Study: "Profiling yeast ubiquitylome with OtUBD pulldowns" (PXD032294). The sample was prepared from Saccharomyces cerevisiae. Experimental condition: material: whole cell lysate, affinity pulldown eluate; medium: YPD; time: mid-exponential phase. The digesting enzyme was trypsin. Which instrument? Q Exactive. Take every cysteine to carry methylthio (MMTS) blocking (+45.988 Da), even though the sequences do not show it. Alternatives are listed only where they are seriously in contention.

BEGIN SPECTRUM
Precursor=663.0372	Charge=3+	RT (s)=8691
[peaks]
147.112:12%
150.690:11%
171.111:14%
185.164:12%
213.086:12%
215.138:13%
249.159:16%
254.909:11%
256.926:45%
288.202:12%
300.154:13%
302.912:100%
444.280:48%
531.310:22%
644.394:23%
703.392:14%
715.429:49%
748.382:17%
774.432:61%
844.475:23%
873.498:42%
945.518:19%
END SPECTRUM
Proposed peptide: IGELTTVINTTEAISPSLK [99%]
Formula: C87H151N21O31 | Precursor mass error: +0.6 ppm | Explained intensity: 38% | Protein: K(+)/H(+) antiporter 1 (KHA1, P40309) | Neutral mass: 1986.090 Da | Order taken from the database: I1-G2, L4-T10, P16-L18
Fragment matches: 147.112 -> y1; 171.111 -> b2; 300.154 -> b3; 444.280 -> y4; 531.310 -> y5; 644.394 -> y6; 715.429 -> y7; 844.475 -> y8; 945.518 -> y9